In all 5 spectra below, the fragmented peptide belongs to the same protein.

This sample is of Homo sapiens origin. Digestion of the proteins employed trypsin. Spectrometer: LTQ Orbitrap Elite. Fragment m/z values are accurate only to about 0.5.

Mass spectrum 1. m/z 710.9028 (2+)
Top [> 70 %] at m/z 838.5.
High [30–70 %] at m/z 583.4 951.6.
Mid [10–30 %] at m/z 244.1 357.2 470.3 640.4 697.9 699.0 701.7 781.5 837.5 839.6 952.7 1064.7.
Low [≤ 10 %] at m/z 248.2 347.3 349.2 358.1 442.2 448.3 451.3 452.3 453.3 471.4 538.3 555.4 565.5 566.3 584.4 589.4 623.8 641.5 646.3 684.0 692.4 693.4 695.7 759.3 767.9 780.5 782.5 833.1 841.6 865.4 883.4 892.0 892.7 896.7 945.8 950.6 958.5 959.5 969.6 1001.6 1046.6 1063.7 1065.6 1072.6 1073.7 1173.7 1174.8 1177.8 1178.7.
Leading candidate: DQLLLGPTYATPK(+4) - 99%
Assigned peaks: 838.5 = y8 | 951.6 = y9 | 583.4 = y5 or b5 | 781.5 = y7 | 470.3 = b4 | 357.2 = b3 | 839.6 = y8+i | 640.4 = b6 | 1064.7 = y10 | 244.1 = b2 | 952.7 = y9+i | 1173.7 = b11 | 1072.6 = b10 | 1177.8 = y11 | 555.4 = a5 | 349.2 = y3 | 782.5 = y7+i | 641.5 = b6+i | 589.4 = y11^2 | 442.2 = a4 | 1065.6 = y10+i | 471.4 = b4+i | 1174.8 = b11+i | 248.2 = y2 | 1073.7 = b10+i | 1001.6 = b9 | 358.1 = b3+i | 453.3 = b4-NH3 | 452.3 = b4-H2O | 1178.7 = y11+i

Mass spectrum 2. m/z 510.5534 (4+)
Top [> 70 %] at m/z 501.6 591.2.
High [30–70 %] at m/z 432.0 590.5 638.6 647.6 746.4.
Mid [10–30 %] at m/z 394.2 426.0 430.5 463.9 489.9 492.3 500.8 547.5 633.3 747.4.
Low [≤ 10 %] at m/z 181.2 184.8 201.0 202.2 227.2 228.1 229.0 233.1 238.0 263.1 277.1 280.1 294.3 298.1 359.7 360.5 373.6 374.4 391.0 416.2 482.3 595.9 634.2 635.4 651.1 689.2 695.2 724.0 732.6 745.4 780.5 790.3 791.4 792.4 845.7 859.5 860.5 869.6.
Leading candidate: K(+4)AQDEGLLSDVVPFK(+4)VPGK(+4) - 99%
Assigned peaks: 591.2 = y11^2 | 638.6 = y12-H2O^2 | 647.6 = y12^2 | 432.0 = y12^3 | 746.4 = b7 | 547.5 = y10^2 | 633.3 = b6 | 394.2 = y11^3 | 430.5 = b8^2 | 747.4 = b7+i | 489.9 = y9^2 | 634.2 = b6+i | 780.5 = y7 | 732.6 = y14^2 | 859.5 = b8 | 391.0 = y7^2

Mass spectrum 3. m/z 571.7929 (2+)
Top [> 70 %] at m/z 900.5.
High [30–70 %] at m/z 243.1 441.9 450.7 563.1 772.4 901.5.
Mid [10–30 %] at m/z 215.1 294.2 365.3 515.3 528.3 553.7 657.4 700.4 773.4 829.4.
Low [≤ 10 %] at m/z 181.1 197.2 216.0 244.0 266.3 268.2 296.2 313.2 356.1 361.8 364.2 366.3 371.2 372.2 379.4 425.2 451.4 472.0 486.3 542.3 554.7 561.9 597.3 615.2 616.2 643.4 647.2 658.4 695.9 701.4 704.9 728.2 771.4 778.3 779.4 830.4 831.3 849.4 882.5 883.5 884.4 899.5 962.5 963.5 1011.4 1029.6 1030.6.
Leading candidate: LEQDEYALR(+6) - 99%
Assigned peaks: 900.5 = y7 | 563.1 = precursor-H2O^2 | 450.7 = y7^2 | 772.4 = y6 | 441.9 = y7-H2O^2 | 901.5 = y7+i | 243.1 = b2 | 528.3 = y4 | 365.3 = y3 | 215.1 = a2 | 657.4 = y5 | 294.2 = y2 | 773.4 = y6+i | 515.3 = y8^2 | 371.2 = b3 | 883.5 = y7-NH3 | 615.2 = b5 | 962.5 = b8 | 486.3 = b4 | 778.3 = b6 | 1029.6 = y8 | 658.4 = y5+i | 181.1 = y1 | 882.5 = y7-H2O | 849.4 = b7 | 884.4 = y7-NH3+i | 366.3 = y3+i | 963.5 = b8+i | 597.3 = b5-H2O | 1030.6 = y8+i | 372.2 = b3+i | 616.2 = b5+i | 779.4 = b6+i

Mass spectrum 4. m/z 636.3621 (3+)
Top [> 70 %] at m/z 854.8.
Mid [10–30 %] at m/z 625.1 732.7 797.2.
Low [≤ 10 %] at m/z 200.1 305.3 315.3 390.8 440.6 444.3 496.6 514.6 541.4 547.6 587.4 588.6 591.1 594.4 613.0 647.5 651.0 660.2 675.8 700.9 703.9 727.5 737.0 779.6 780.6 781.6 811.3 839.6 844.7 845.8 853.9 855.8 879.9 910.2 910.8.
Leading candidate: AQDEGLLSDVVPFK(+4)VPGK(+4) - 99%
Assigned peaks: 854.8 = y16^2 | 732.7 = y14^2 | 797.2 = y15^2 | 780.6 = y7 | 591.1 = y11^2 | 390.8 = y7^2 | 647.5 = y12^2 | 703.9 = y13^2 | 200.1 = b2 | 781.6 = y7+i

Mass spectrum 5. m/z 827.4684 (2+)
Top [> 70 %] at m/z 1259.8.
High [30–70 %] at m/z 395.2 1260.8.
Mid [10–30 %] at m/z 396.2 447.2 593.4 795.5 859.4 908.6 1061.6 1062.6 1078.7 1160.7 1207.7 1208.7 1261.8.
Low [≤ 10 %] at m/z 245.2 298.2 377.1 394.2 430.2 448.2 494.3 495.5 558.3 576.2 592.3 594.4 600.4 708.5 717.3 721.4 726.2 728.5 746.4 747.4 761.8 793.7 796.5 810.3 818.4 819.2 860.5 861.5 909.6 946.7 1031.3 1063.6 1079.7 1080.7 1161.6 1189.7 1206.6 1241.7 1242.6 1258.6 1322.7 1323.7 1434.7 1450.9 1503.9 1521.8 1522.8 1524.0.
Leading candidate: K(+4)AQDEGLLSDVVPFK(+4) - 99%
Assigned peaks: 1259.8 = b12 | 395.2 = y3 | 1260.8 = b12+i | 1061.6 = b10 | 1207.7 = y11 | 593.4 = y5 | 795.5 = y7 | 908.6 = y8 | 447.2 = b4 | 1078.7 = y10 | 396.2 = y3+i | 1062.6 = b10+i | 1160.7 = b11 | 1208.7 = y11+i | 859.4 = b8 | 494.3 = y4 | 746.4 = b7 | 1521.8 = y14 | 818.4 = precursor-H2O^2 | 1079.7 = y10+i | 909.6 = y8+i | 1241.7 = b12-H2O | 1322.7 = y12 | 594.4 = y5+i | 1161.6 = b11+i | 796.5 = y7+i | 298.2 = y2 | 1323.7 = y12+i | 708.5 = y6 | 1522.8 = y14+i | 860.5 = b8+i | 576.2 = b5 | 747.4 = b7+i | 558.3 = b5-H2O | 728.5 = b7-H2O | 495.5 = y4+i | 430.2 = b4-NH3 | 448.2 = b4+i | 1189.7 = y11-H2O

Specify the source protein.
Trifunctional enzyme subunit beta, mitochondrial (HADHB, P55084).

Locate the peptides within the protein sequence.
LEQDEYALR (239-247), KAQDEGLLSDVVPFK (254-268), KAQDEGLLSDVVPFKVPGK (254-272), AQDEGLLSDVVPFKVPGK (255-272), DQLLLGPTYATPK (349-361).

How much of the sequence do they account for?
Of 474 residues, they cover 41 (9%).